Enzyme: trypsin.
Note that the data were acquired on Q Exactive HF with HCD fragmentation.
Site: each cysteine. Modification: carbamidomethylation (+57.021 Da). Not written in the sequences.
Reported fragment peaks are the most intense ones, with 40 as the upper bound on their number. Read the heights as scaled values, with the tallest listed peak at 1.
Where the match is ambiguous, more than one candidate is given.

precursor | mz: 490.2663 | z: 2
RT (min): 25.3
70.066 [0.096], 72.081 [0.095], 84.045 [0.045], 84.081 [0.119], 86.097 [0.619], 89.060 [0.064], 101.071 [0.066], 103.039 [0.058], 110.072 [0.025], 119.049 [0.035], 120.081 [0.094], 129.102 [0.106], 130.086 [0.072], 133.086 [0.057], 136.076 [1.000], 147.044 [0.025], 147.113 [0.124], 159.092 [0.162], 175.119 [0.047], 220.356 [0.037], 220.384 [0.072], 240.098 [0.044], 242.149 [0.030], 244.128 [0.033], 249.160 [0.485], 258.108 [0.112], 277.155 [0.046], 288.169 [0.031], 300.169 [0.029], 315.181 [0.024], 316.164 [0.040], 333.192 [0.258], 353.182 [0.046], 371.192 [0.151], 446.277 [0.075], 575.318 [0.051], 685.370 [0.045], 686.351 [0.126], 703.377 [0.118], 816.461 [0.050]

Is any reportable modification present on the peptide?
None.

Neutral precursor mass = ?
It comes to 978.518 Da, via (m/z − 1.00728) × 2.

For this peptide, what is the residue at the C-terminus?
K = lysine.

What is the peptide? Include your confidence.
YIQEIWK
Posterior probability: 99%

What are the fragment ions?
- y1, 147.113
- y2, 333.192
- y3, 446.277
- y4, 575.318
- y5, 703.377
- y6, 816.461
- b2, 277.155
- y1-H2O, 129.102
- y1-NH3, 130.086
- y2-H2O, 315.181
- y2-NH3, 316.164
- y5-H2O, 685.370
- y5-NH3, 686.351
- a2, 249.160
- internal-QE-H2O, 240.098
- internal-IQ, 242.149
- internal-QE, 258.108
- internal-IW, 300.169
- internal-IQE-H2O, 353.182
- internal-IQE, 371.192
- imm(E-H2O), 84.045
- imm(K-NH3), 84.081
- imm(L/I), 86.097
- imm(Q), 101.071
- imm(Y), 136.076
- imm(W), 159.092

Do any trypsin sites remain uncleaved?
Missed cleavages: none.

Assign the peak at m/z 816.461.
The ion observed at m/z 816.461 is y6. It represents the last 6 residues (IQEIWK), charge 1+.

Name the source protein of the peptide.
Ribosomal protein L15 (PF3D7_0415900, C0H4A6), residues 6 to 12.